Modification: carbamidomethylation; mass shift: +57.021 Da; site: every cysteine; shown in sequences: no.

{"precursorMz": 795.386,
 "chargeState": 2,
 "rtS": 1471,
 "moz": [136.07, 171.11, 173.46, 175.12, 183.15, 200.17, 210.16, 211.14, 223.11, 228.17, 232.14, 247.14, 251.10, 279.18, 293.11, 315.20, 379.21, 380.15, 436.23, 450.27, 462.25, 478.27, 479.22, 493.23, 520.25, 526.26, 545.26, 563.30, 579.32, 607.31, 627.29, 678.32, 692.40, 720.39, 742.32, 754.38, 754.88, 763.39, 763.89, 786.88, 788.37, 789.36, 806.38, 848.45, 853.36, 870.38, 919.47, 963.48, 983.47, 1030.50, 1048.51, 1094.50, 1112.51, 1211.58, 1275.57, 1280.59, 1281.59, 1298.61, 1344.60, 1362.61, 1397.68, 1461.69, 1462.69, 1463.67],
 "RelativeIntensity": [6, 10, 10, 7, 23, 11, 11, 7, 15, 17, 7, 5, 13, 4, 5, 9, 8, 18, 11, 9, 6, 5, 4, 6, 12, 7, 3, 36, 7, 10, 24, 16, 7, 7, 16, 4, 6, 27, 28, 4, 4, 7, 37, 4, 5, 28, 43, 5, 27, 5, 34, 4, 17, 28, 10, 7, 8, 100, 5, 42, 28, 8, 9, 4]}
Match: KVSYEIQDTM(ox)FGR
Match confidence: 99%
Runners-up: none
Elemental formula: C69H108N18O23S | Matched intensity: 82% | Cleavages seen: 11 of 12 | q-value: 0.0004 | From protein: DNA-directed RNA polymerase subunit alpha (rpoA, Q8RE44) | Organism: Fusobacterium nucleatum | Observed mass: 1588.757 Da
Fragment assignments: 175.12 (y(1)), 232.14 (y(2)), 379.21 (y(3)), 627.29 (y(5)), 742.32 (y(6)), 870.38 (y(7)), 983.47 (y(8)), 1112.51 (y(9)), 1275.57 (y(10)), 1362.61 (y(11)), 1461.69 (y(12)), 228.17 (b(2)), 315.20 (b(3)), 478.27 (b(4)), 607.31 (b(5)), 720.39 (b(6)), 848.45 (b(7)), 963.48 (b(8)), 1211.58 (b(10)), 462.25 (y(4)-CH4SO), 563.30 (y(5)-CH4SO), 678.32 (y(6)-CH4SO), 806.38 (y(7)-CH4SO), 853.36 (y(7)-NH3), 919.47 (y(8)-CH4SO), 1048.51 (y(9)-CH4SO), 1094.50 (y(9)-H2O), 1298.61 (y(11)-CH4SO), 1344.60 (y(11)-H2O), 1397.68 (y(12)-CH4SO), 210.16 (b(2)-H2O), 211.14 (b(2)-NH3), 200.17 (a(2)), 450.27 (a(4)), 579.32 (a(5)), 692.40 (a(6)), 763.39 (prec-CH4SO++), 786.88 (prec-NH3++), 380.15 (int SYE), 479.22 (int VSYE), 493.23 (int SYEI), 136.07 (immonium Y), 763.89 (prec-CH4SO++ isotope), 1462.69 (y(12) isotope)

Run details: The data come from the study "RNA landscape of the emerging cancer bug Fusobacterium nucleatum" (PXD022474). Material from Fusobacterium nucleatum subsp. nucleatum ATCC 23726 was analysed. Conditions of this sample: strain: ATCC 23726. Digest: trypsin. The spectra come from Orbitrap Fusion, and fragmentation was by HCD.